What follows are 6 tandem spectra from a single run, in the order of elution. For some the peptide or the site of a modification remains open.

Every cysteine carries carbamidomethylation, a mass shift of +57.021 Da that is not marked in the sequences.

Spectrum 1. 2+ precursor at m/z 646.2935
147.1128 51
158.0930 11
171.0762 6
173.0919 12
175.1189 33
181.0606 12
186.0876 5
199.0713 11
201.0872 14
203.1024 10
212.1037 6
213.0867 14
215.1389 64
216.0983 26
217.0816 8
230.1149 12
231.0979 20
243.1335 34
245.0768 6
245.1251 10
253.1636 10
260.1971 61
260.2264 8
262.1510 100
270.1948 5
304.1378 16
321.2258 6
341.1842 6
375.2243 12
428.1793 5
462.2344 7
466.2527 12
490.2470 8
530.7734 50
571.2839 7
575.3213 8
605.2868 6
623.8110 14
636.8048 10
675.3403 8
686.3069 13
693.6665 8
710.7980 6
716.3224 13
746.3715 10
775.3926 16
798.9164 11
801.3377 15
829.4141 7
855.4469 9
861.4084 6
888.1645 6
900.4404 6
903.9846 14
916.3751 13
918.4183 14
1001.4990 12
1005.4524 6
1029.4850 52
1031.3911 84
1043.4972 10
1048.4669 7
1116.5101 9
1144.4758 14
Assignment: LRDGEDDDDIK via the M+1 peak, very strong
From protein: Scinderin (SCIN, Q28046)
Protein positions: 230-240
Fragment ions: 147.1128 (y1); 260.1971 (y2); 375.2243 (y3); 490.2470 (y4); 270.1948 (b2); 571.2839 (b5); 686.3069 (b6); 801.3377 (b7); 1031.3911 (b9); 1144.4758 (b10); 253.1636 (b2-17)

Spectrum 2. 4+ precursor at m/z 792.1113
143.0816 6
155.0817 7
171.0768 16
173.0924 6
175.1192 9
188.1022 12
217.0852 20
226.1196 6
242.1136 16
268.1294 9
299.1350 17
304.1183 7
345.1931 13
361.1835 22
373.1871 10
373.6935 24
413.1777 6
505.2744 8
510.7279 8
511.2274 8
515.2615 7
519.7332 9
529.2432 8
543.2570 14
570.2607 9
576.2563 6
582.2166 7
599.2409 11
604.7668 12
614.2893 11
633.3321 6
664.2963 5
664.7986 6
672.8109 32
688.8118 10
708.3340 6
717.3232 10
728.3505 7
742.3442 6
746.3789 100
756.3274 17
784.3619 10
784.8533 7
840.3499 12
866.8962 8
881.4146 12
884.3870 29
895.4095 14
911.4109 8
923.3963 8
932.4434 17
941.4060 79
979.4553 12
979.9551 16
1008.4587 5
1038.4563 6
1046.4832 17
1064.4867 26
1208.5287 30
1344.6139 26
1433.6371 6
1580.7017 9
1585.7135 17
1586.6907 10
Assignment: none found

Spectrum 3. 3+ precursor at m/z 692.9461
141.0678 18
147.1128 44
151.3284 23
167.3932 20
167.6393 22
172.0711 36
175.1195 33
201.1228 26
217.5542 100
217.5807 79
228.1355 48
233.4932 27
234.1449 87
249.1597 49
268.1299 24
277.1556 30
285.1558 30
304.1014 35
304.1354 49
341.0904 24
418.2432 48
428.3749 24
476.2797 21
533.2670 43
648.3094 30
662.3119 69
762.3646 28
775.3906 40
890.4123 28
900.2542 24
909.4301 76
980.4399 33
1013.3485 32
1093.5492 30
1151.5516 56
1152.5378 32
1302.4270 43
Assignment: CSQ[-17.0265]EDHCLSSDLEDDRK, moderate
Fragment ions: 147.1128 (y1); 418.2432 (y3); 533.2670 (y4); 662.3119 (y5); 775.3906 (y6); 890.4123 (y7); 900.2542 (b7); 1013.3485 (b8); 1302.4270 (b11); 341.0904 (b3-18)

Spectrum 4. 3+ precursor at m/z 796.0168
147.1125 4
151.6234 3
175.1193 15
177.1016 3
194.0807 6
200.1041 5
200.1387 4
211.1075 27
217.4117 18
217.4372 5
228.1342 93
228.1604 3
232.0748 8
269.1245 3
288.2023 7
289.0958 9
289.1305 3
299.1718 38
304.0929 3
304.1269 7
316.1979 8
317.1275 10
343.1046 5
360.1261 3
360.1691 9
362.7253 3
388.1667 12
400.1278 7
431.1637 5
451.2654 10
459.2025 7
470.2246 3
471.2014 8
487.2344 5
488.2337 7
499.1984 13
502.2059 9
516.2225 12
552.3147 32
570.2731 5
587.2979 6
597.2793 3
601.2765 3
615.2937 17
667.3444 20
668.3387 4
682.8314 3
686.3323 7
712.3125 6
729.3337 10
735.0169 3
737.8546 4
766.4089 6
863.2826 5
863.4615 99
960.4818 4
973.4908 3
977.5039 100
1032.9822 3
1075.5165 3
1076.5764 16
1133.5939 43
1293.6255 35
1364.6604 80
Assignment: no confident match

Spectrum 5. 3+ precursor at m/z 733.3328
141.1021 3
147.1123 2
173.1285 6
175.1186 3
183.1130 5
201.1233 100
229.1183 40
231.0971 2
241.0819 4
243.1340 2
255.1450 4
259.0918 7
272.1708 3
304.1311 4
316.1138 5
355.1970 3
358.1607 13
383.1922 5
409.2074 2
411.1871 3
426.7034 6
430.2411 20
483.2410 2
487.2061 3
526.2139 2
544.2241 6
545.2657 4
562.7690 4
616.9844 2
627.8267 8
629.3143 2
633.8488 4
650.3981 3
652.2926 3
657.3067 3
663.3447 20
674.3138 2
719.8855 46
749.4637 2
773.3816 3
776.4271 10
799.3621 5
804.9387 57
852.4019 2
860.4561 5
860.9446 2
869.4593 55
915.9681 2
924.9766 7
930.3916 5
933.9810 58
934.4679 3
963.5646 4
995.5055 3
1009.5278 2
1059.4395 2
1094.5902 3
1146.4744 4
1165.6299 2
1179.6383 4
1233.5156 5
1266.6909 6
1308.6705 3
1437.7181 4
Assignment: VSHYIHDLSSEMFNEFDK, strong
Fragment ions: 147.1123 (y1); 409.2074 (y3); 652.2926 (y5); 799.3621 (y6); 930.3916 (y7); 1059.4395 (y8); 1146.4744 (y9); 1233.5156 (y10); 852.4019 (b7); 426.7034 (b7^2); 483.2410 (b8^2)

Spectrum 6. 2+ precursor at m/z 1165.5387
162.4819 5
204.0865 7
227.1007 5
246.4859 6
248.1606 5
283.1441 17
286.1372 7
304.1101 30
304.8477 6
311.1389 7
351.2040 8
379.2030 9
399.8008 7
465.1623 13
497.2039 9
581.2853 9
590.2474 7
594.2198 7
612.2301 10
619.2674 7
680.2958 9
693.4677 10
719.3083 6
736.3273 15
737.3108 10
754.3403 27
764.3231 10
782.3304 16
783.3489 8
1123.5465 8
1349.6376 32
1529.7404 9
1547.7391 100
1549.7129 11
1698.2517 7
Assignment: FYGEDGLPTPELTQAEAMMTK via the M+1 peak, strong
From protein: Membrane-associated progesterone receptor component 1 (CYB5D2, E1BLU0)
Protein positions: 137-157
Fragment ions: 248.1606 (y2); 379.2030 (y3); 581.2853 (y5); 1123.5465 (y10); 1349.6376 (y12); 1547.7391 (y14); 311.1389 (b2); 497.2039 (b4); 612.2301 (b5); 782.3304 (b7); 1529.7404 (y14-18); 594.2198 (b5-18); 764.3231 (b7-18); 283.1441 (a2); 754.3403 (a7); 227.1007 (int. PE); 286.1372 (int. DGL); 465.1623 (int. YGED)

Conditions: The sample is from Bos taurus. Recorded for this sample: material: anterior pituitary; time: 21 weeks of age. Protease used: trypsin. Spectra from Q Exactive HF, fragmentation method HCD.